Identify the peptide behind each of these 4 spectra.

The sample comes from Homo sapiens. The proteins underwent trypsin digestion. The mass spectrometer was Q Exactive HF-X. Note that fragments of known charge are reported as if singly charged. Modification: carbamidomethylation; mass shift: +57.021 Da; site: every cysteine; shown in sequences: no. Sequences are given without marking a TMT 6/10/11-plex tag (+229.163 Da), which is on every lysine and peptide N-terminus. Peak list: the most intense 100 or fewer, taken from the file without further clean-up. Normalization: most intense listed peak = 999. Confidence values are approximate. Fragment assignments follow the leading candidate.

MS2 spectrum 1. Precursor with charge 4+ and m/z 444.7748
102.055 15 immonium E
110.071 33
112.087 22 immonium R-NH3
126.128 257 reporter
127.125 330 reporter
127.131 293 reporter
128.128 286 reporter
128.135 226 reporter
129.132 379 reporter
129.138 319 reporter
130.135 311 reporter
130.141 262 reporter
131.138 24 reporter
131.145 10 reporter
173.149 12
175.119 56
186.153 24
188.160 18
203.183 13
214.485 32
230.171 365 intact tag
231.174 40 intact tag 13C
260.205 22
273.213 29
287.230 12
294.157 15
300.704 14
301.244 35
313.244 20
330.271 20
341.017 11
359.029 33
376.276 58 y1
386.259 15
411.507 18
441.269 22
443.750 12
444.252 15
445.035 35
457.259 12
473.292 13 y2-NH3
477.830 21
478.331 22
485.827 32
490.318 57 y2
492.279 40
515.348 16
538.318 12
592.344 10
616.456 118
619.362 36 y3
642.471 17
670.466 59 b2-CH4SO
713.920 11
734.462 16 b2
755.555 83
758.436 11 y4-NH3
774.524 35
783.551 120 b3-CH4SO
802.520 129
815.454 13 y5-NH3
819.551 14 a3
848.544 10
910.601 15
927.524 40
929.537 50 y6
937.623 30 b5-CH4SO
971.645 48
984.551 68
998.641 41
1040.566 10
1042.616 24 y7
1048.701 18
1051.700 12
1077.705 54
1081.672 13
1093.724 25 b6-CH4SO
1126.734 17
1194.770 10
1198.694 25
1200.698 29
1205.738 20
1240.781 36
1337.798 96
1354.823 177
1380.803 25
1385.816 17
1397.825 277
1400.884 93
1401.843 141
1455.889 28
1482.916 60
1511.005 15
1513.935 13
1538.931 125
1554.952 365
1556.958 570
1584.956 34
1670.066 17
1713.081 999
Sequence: M[+15.9949]KLPGRENK
Probability: 90%
Mods: oxidation on M1; Measured neutral mass: 1775.070 Da

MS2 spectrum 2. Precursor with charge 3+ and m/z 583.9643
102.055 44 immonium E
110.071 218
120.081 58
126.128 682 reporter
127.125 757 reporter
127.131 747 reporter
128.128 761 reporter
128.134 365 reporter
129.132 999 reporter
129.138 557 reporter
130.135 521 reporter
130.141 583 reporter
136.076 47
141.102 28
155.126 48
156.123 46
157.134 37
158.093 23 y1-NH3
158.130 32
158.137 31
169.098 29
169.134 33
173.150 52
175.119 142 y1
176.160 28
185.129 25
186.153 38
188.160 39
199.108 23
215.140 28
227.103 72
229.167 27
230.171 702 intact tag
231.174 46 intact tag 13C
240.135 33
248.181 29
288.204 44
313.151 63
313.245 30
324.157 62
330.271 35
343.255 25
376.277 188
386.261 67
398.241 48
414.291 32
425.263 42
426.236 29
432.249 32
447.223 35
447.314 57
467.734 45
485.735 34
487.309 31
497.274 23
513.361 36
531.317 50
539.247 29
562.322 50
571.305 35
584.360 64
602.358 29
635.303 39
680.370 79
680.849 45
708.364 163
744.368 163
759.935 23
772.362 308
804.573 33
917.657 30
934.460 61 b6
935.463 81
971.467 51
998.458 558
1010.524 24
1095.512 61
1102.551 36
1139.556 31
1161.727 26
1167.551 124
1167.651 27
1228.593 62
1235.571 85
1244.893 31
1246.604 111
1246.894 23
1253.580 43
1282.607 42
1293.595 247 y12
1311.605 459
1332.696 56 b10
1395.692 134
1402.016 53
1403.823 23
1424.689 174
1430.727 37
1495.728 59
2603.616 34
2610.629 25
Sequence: VQM[+15.9949]GWSIEVGDGAR
Probability: 85%
Mods: oxidation on M3; Measured neutral mass: 1748.871 Da

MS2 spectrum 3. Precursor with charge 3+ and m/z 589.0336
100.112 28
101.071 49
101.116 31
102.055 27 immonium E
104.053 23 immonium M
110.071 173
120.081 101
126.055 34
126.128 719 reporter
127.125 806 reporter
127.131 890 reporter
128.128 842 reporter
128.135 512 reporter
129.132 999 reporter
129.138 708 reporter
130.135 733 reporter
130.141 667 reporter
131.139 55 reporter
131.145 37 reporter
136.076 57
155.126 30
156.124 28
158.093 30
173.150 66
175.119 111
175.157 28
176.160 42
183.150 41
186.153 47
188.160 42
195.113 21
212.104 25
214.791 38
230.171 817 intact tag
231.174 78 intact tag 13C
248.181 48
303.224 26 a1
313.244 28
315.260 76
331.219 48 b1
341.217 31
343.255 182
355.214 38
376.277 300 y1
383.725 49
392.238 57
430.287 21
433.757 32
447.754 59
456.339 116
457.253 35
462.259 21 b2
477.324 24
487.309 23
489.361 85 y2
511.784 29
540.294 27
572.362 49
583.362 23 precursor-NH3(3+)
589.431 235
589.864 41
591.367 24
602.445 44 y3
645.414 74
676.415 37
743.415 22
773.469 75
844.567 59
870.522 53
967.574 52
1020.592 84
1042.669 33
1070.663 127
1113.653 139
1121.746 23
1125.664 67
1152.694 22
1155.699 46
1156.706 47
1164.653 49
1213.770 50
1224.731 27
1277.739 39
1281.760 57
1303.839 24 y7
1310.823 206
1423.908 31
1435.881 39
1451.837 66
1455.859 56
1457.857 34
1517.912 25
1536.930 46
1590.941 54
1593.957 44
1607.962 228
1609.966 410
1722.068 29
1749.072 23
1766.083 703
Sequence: TMNTEKLLK
Probability: 90%
Mods: only the fixed ones; Measured neutral mass: 1764.079 Da

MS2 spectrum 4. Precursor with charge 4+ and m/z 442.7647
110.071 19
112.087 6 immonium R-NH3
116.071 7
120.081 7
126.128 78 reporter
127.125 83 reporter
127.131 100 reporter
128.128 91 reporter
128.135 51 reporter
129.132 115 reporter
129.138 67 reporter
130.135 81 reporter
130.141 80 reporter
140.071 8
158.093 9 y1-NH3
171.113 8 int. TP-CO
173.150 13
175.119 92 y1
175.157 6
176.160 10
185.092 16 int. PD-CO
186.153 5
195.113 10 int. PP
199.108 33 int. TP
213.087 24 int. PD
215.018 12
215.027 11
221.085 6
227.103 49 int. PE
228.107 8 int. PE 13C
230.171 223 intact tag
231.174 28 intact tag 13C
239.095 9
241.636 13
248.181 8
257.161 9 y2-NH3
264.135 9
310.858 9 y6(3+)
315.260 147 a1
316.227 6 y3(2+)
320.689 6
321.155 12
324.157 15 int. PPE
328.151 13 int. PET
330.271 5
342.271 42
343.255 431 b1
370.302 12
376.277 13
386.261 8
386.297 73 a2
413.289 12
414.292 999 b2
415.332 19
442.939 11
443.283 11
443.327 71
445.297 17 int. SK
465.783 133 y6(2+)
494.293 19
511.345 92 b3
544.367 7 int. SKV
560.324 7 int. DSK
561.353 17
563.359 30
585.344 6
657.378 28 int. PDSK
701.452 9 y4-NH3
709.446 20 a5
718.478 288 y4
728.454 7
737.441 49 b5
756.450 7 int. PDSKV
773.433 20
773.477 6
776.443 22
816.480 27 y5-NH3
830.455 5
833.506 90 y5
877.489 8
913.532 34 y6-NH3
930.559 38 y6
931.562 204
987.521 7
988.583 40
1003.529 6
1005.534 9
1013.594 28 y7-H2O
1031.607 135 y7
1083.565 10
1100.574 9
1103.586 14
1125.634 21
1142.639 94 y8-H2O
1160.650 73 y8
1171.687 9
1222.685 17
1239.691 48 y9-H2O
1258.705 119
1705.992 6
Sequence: IAPPETPDSKVR
Probability: 99%
Mods: only the fixed ones; Measured neutral mass: 1767.030 Da